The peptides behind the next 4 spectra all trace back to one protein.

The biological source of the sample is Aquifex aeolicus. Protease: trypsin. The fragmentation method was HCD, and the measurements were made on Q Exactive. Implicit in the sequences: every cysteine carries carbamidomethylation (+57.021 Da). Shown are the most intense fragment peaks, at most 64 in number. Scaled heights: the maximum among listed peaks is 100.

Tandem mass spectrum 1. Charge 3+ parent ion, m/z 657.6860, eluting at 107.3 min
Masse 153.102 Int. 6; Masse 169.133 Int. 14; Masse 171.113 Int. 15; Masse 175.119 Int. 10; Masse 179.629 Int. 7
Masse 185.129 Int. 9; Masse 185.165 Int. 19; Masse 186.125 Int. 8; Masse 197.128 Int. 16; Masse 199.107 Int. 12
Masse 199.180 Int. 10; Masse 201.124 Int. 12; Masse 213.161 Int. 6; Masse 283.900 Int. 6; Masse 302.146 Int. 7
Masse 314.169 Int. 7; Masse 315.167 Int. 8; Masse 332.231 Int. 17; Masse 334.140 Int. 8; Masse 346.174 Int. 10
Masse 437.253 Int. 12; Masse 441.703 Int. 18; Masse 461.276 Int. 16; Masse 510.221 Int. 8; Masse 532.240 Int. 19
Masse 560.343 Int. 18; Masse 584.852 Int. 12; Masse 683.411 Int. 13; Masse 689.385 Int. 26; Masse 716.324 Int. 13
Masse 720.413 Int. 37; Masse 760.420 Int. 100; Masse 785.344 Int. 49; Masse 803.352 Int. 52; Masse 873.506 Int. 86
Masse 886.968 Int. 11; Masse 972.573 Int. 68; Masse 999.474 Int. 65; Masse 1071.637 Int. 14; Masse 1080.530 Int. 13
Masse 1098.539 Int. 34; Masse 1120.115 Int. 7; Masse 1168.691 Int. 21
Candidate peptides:
  TPFGEPSSPVVIAEVEGKK: 0.98
Peak assignments:
332.23	y3
461.28	y4
560.34	y5
689.39	y6
760.42	y7
873.51	y8
437.25	y8^2+
972.57	y9
1071.64	y10
1168.69	y11
584.85	y11^2+
720.41	y14^2+
886.97	y17^2+
199.11	b2
346.17	b3
532.24	b5
716.32	b7
803.35	b8
999.47	b10
1098.54	b11
785.34	b8-18
1080.53	b11-18
171.11	a2
169.13	int PV-28
185.13	int IA
185.17	int VI-28
186.13	int GK
197.13	int PV
213.16	int VI
314.17	int IAE
315.17	int EGK
334.14	int FGE

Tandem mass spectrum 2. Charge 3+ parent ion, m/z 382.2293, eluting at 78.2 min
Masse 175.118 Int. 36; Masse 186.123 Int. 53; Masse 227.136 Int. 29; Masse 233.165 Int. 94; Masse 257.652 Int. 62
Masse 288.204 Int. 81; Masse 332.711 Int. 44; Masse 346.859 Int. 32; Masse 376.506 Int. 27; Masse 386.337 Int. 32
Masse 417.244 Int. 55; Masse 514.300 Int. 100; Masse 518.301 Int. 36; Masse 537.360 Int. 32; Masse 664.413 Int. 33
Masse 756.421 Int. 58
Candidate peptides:
  FIKELPEIR: 0.99
Peak assignments:
175.12	y1
288.20	y2
417.24	y3
514.30	y4
257.65	y4^2+
756.42	y6
518.30	b4
186.12	b3-18^2+
233.17	a2

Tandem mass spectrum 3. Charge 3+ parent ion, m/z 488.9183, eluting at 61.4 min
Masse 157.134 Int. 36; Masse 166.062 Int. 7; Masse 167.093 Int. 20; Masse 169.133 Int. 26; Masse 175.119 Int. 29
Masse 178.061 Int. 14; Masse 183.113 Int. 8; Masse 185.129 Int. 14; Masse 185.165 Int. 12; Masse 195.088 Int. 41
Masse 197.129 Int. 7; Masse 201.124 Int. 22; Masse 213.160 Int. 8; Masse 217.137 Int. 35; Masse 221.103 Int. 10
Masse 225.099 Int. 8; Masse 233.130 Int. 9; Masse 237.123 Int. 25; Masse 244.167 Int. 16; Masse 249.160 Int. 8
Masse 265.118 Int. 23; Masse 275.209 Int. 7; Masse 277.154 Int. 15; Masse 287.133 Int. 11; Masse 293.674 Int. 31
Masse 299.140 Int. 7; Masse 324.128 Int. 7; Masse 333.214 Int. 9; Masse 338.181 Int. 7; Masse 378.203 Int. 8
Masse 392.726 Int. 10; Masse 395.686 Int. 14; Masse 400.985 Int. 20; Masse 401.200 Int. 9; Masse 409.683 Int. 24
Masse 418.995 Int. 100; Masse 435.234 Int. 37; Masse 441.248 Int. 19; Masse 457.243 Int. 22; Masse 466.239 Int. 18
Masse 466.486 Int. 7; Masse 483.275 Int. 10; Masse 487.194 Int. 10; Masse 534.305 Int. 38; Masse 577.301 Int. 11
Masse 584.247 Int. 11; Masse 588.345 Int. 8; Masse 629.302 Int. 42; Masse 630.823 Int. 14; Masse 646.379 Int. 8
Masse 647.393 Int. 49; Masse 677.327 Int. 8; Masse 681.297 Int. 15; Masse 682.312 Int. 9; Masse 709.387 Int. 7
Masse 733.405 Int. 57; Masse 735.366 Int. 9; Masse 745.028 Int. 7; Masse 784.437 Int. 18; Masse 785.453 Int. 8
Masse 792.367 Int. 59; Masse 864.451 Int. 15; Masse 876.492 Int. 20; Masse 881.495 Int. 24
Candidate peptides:
  GHEYPPHLVPYR: 0.99
Peak assignments:
175.12	y1
338.18	y2
435.23	y3
534.31	y4
647.39	y5
784.44	y6
392.73	y6^2+
881.50	y7
441.25	y7^2+
195.09	b2
324.13	b3
487.19	b4
584.25	b5
681.30	b6
409.68	b7^2+
167.09	a2

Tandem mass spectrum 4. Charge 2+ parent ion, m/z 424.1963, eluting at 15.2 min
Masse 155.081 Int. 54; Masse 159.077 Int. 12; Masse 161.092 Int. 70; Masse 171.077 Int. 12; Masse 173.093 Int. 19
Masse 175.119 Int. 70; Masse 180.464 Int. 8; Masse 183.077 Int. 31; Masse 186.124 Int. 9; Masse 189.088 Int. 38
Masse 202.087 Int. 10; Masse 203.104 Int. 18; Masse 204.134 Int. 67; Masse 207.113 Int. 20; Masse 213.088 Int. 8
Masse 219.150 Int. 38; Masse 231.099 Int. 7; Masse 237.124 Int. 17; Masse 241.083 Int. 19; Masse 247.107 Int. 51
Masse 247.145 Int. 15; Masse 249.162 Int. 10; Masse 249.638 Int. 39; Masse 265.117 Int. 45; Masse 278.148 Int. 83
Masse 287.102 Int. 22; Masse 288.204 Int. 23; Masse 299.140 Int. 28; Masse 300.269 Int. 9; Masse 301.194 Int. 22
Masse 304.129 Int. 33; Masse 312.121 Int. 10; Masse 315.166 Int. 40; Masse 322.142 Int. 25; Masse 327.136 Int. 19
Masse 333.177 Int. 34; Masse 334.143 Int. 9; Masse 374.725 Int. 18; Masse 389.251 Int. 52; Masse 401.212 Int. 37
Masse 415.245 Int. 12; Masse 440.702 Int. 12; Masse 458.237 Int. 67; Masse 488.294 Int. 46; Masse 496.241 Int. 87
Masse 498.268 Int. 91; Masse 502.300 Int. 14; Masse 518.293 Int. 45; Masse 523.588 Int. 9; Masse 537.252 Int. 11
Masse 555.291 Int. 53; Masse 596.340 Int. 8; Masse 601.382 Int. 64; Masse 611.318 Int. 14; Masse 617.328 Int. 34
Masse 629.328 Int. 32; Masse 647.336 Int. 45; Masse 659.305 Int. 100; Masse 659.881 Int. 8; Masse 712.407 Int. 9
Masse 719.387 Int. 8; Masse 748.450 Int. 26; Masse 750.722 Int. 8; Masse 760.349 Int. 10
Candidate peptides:
  STYYEGK: 0.99
Peak assignments:
204.13	y2
333.18	y3
496.24	y4
659.31	y5
760.35	y6
189.09	b2
186.12	y2-18
315.17	y3-18
171.08	b2-18
334.14	b3-18
161.09	a2

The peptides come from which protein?
Probable 6-oxopurine nucleoside phosphorylase (aq_568, O66839).

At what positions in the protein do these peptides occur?
TPFGEPSSPVVIAEVEGKK (26-44), GHEYPPHLVPYR (54-65), STYYEGK (112-118), FIKELPEIR (256-264).

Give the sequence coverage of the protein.
That is 47 of 277 residues, so 17%.